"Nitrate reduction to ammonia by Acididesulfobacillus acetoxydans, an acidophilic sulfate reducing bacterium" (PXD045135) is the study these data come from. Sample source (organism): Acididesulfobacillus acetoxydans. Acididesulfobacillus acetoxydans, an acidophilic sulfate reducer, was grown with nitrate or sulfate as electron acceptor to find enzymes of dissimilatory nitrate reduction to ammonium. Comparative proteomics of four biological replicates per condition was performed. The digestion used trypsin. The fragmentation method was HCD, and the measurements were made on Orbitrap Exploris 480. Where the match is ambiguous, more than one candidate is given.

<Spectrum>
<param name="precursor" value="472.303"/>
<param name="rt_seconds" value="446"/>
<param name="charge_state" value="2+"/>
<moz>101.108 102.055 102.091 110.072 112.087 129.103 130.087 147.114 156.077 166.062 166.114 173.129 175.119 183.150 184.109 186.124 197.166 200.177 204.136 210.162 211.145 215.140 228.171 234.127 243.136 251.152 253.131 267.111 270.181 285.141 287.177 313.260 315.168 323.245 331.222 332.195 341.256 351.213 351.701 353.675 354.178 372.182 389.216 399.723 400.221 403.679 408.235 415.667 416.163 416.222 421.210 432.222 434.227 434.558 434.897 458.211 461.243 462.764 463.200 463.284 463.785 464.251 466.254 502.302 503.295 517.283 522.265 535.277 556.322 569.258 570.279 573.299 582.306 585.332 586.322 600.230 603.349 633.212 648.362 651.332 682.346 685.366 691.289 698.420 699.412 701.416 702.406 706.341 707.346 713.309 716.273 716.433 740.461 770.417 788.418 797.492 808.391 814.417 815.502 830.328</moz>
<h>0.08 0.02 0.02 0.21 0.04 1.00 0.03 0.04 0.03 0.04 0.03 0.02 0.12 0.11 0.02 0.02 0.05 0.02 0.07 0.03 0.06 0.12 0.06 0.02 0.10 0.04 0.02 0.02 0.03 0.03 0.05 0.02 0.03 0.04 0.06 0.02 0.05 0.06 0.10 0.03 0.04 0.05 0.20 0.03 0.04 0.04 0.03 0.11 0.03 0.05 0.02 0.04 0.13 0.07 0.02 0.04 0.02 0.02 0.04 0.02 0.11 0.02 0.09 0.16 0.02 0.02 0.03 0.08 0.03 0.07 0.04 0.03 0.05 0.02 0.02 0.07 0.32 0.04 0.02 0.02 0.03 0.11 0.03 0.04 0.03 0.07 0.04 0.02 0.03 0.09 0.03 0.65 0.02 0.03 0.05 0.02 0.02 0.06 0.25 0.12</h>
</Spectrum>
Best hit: KVITIGQGK
Match confidence: 0.99
Also possible: none close
Mods: none; Calculated mass: 942.5862 Da; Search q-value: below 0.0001; From protein: Histidine ammonia-lyase (hutH, A0A8S0WEK6); Residues: 7-15; Organism: Acididesulfobacillus acetoxydans; Residues the ladder does not order: none
Interpreted peaks: y1-H2O at 129.103, y7 at 716.433, y6 at 603.349, y8 at 815.502, y4 at 389.216, y5 at 502.302, p-NH3^2 at 463.785, a1 at 101.108, y2 at 204.136, b2 at 228.171, b2-NH3 at 211.145, b3 at 341.256, y1 at 147.114, y7-H2O at 698.420, b3-H2O at 323.245, int(TIGQ) at 400.221, b2-H2O at 210.162, y7-NH3 at 699.412, y1-NH3 at 130.087, y3-NH3 at 315.168, a2 at 200.177, y6-NH3 at 586.322, y6-H2O at 585.332, y2-H2O at 186.124, y3 at 332.195, b8 at 797.492, a3 at 313.260